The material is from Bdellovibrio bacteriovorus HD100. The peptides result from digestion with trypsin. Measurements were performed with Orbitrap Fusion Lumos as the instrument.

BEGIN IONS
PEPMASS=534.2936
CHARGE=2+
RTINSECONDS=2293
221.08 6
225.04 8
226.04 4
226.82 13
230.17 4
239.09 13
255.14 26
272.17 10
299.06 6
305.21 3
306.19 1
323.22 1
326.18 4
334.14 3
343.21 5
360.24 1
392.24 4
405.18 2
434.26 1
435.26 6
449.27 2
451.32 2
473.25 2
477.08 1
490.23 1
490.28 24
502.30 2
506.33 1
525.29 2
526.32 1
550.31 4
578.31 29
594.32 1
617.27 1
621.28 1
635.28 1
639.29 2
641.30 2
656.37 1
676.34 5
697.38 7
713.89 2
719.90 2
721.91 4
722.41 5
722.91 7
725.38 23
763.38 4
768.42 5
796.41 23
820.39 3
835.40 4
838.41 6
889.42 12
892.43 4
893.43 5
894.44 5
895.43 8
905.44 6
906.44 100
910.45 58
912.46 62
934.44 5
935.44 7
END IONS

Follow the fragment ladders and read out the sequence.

The precursor sits at m/z 534.2936 with charge 2+, so the neutral mass is 1066.573 Da.

y ions read from the C-terminal end; the starting point is water plus a proton (19.018):
y2 272.17: +253.15 = a gap (could be P + R, in either order)
y3 343.21: +71.04 = A
y4 490.28: +147.07 = F
y(n) 676.34: +186.06 = a gap (could be W, or A + D, or E + G, in either order)
Remainder from the last y ion to MH+: 391.24 = S with the terminal +304.21

Stepping through the b ions from the N-terminus, beginning from a proton (1.007):
b1 392.24: +391.23 = S with the terminal +304.21
b2 449.27: +57.03 = G
b3 578.31: +129.04 = E
b4 725.38: +147.07 = F
b5 796.41: +71.03 = A
Delta mass, final b ion to full peptide (MH+ minus water): 253.16 = a gap (could be P + R, in either order)

These singly charged ions give only part of the sequence: (tmtpro)-SGEFA(253.15 Da).

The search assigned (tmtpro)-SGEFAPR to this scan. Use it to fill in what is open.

The gap of 253.15 is PR, calculated 253.154.
Total: 1066.573 Da calculated, 1066.573 Da from the precursor.

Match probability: 0.99
Fragment ions: 255.14 is y2-NH3 | 272.17 is y2 | 305.21 is tag ion | 326.18 is y3-NH3 | 334.14 is int GEF | 343.21 is y3 | 392.24 is b1 | 405.18 is int GEFA | 449.27 is b2 | 473.25 is y4-NH3 | 490.28 is y4 | 525.29 is prec-H2O^2 | 550.31 is a3 | 578.31 is b3 | 676.34 is y6 | 697.38 is a4 | 725.38 is b4 | 768.42 is a5 | 796.41 is b5